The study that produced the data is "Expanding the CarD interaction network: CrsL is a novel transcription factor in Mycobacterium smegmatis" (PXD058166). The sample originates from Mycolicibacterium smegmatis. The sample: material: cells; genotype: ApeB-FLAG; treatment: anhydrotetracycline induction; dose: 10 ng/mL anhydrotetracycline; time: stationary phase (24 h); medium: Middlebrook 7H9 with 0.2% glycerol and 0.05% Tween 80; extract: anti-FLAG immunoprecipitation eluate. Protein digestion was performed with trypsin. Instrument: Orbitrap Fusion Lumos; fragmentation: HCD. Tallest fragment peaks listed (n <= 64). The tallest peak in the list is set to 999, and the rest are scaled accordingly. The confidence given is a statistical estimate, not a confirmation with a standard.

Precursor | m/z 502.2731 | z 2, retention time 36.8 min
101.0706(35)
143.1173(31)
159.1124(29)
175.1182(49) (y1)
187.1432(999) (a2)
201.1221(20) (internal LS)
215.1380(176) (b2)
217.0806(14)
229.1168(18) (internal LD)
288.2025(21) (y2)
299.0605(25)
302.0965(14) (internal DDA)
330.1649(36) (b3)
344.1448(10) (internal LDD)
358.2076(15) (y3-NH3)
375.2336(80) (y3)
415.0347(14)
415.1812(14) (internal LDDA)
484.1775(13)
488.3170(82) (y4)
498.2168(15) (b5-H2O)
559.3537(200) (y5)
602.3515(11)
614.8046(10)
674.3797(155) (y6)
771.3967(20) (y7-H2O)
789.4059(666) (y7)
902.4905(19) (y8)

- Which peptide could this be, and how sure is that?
  1. TLDDALSIR, 0.99

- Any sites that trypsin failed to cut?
  No site was missed.